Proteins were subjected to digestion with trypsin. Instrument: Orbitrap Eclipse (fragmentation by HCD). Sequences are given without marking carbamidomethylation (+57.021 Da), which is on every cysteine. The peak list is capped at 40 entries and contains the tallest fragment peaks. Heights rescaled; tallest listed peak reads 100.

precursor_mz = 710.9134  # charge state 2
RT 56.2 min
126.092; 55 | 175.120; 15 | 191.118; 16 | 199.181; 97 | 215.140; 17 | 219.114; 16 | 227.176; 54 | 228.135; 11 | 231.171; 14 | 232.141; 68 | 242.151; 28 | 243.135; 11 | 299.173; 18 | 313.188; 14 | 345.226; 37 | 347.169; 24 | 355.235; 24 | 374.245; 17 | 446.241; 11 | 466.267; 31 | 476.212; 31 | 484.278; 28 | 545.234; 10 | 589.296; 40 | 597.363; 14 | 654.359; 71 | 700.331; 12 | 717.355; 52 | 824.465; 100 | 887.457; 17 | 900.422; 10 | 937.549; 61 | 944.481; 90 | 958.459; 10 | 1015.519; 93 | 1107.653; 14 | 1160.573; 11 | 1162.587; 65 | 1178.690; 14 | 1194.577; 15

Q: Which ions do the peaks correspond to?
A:
175.120	y1 +R
345.226	y2 +K(ac)
654.359	y5 +PPD
824.465	y7 +LG
937.549	y8 +L
1107.653	y9 +K(ac)
1178.690	y10 +A
243.135	b2 +EI
484.278	b4 +AK(ac)
597.363	b5 +L
466.267	b4-H2O
215.140	a2
355.235	int IAK(ac)
126.092	immonium K(ac)-NH3

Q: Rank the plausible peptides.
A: EIAK(ac)LLGPPDK(ac)R, fairly confident, 90%